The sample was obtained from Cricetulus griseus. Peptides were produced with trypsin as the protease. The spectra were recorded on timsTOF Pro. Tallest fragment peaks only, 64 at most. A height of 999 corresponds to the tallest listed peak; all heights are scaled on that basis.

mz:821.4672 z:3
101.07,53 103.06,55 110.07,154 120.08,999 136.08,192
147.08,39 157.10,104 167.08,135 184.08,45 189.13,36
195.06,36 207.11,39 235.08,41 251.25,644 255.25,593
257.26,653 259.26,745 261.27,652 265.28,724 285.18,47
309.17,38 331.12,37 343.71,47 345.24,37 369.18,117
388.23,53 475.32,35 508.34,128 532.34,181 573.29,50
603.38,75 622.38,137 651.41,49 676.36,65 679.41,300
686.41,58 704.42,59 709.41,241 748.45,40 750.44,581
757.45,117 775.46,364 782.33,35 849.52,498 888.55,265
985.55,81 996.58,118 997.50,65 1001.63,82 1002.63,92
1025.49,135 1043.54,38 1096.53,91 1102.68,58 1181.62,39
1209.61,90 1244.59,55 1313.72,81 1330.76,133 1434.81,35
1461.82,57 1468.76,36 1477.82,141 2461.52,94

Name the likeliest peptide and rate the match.
(+304.21)-GLQTAILTNNFYLSNGK(+304.21), 99%

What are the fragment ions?
508.34 is y2, 622.38 is y3, 709.41 is y4, 985.55 is y6, 475.32 is b2, 603.38 is b3, 704.42 is b4, 775.46 is b5, 888.55 is b6, 1001.63 is b7, 1102.68 is b8, 1330.76 is b10, 1477.82 is b11, 686.41 is b4-18, 757.45 is b5-18, 1313.72 is b10-17, 101.07 is imm Q, 120.08 is imm F, 136.08 is imm Y, 1002.63 is b7 iso1

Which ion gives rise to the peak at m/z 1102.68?
m/z 1102.68 is labelled b8, which refers to the first 8 residues (GLQTAILT), charge 1+.

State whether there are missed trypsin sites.
No missed cleavages.

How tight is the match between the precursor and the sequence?
Taking 821.4681 as the calculated m/z, the error equals -1.1 ppm.

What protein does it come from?
aldehyde dehydrogenase (NAD(+)) (H671_4g11405, A0A061IA65), residues 149 to 165 (shared; other genes: 1).